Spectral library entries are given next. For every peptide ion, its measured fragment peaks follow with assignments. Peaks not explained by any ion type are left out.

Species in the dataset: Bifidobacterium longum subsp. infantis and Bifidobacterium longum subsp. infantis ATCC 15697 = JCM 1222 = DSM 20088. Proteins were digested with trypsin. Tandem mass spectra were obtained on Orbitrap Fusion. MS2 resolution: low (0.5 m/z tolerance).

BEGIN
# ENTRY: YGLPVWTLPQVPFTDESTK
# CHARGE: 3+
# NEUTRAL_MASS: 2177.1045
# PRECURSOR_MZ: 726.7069
Ion m/z;rel_int %;label
462.7;72;y8^2
530.3;11;b5
579.3;7;y5
624.8;59;y11^2
627.9;51;b11^2
680.3;8;y6
681.3;25;y12^2
716.4;19;b6
817.4;9;b7
818.5;5;b7+i
824.9;15;y14^2
827.4;5;y7
924.5;100;y8
930.5;30;b8
931.6;14;b8+i
1023.5;6;y9
1155.7;22;b10
1156.6;9;b10+i
1248.7;8;y11
1254.7;27;b11
1255.7;24;b11+i
END
P(correct): 0.99

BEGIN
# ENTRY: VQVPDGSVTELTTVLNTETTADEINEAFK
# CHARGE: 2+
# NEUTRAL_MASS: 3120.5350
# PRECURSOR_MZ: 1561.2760
Ion m/z;rel_int %;label
608.4;5;y5
850.5;9;y7
965.6;12;y8
1036.6;11;y9
1037.6;5;y9+i
1125.7;8;b11
1137.7;11;y10
1138.7;6;y10+i
1208.7;5;b12-H2O
1226.7;5;b12
1238.7;19;y11
1239.7;10;y11+i
1309.8;10;b13-H2O
1327.8;9;b13
1328.7;5;b13+i
1367.8;14;y12
1368.8;8;y12+i
1389.3;6;y26-H2O^2
1398.3;28;y26^2
1408.8;21;b14-H2O
1426.9;23;b14
1427.8;16;b14+i
1447.8;11;y27^2
1468.8;20;y13
1469.8;15;y13+i
1521.9;8;b15-H2O
1539.9;6;b15
1582.8;35;y14
1583.8;25;y14+i
1677.9;6;y15-H2O
1678.9;9;y15-NH3
1679.9;6;y15-NH3+i
1695.9;100;y15
1696.9;76;y15+i
1794.9;20;y16
1795.9;14;y16+i
1896.0;21;y17
1897.0;18;y17+i
1997.0;20;y18
1998.0;20;y18+i
END
P(correct): 0.99

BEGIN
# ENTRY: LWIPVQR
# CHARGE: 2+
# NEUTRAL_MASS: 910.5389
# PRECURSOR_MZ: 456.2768
Ion m/z;rel_int %;label
272.2;9;a2
300.2;67;b2
306.7;2;y5^2
413.3;45;b3
414.3;9;b3+i
499.4;100;y4
500.3;23;y4+i
612.5;75;y5
613.4;23;y5+i
737.5;1;b6
END
P(correct): 0.99